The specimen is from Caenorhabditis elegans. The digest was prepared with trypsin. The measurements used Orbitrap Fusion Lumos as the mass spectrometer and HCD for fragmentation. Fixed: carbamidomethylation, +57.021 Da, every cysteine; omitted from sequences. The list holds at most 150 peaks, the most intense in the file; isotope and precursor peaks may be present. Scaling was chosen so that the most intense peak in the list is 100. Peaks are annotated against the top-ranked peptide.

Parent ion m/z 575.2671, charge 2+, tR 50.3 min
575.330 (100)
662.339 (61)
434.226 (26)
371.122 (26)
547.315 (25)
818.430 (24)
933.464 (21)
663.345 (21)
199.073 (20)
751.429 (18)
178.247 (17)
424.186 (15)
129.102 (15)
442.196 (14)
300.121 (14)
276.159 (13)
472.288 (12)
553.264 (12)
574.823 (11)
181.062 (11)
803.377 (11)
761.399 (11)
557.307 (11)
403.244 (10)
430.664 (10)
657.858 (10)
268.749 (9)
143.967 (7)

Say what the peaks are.
y2 +EK: 276.16
y4 +AS: 434.23
y5 +I: 547.32
y6 +D: 662.34
y7 +V: 761.40
y8 +G: 818.43
y9 +D: 933.46
y1-H2O: 129.10
b2-H2O: 199.07
b4-H2O: 371.12
y6 iso1: 663.35

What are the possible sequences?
{"ESDGVDIASEK": 0.99}